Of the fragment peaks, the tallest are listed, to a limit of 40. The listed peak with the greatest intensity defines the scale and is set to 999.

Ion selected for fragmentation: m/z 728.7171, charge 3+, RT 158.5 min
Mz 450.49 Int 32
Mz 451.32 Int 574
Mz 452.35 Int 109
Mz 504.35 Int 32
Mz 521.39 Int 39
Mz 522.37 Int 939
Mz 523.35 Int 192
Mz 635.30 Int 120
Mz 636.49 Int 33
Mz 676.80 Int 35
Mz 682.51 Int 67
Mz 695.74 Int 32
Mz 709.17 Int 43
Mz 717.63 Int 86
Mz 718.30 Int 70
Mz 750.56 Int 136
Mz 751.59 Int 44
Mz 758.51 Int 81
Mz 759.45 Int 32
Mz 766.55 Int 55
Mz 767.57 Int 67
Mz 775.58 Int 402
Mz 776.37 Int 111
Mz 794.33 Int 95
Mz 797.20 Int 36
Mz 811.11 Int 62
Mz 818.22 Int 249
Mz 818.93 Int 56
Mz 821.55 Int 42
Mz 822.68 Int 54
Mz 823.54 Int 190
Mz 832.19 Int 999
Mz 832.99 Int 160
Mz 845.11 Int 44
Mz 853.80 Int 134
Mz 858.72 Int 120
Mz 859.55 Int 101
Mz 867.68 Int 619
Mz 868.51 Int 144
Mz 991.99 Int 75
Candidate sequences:
  FHNLEGFLEEFADIAK[TMTpro] (prob. 75%)
  anything else (prob. 25%)
Fragment annotation:
y1	451.32
y2	522.37
y3	635.30
y4	750.56
y5	821.55
b11++	682.51
b13++	775.58
b14++	832.19
b15++	867.68
y2-H2O	504.35
y1 isotope	452.35
y2 isotope	523.35
y3 isotope	636.49
y4 isotope	751.59

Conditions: The sample under study is from Homo sapiens. The study maps protein targets of stereochemically defined, alkyne-tagged tryptoline acrylamide electrophiles (stereoprobes) in human cancer cells. It combines protein-directed and cysteine-directed activity-based protein profiling of compound-treated cells. Each run appears to combine several compound treatments in one multiplexed sample. Experimental condition: strain: Ramos; material: cells. Cleaved with trypsin. Fragmentation | CID. Low-resolution MS/MS; allow 0.5 m/z on fragment masses.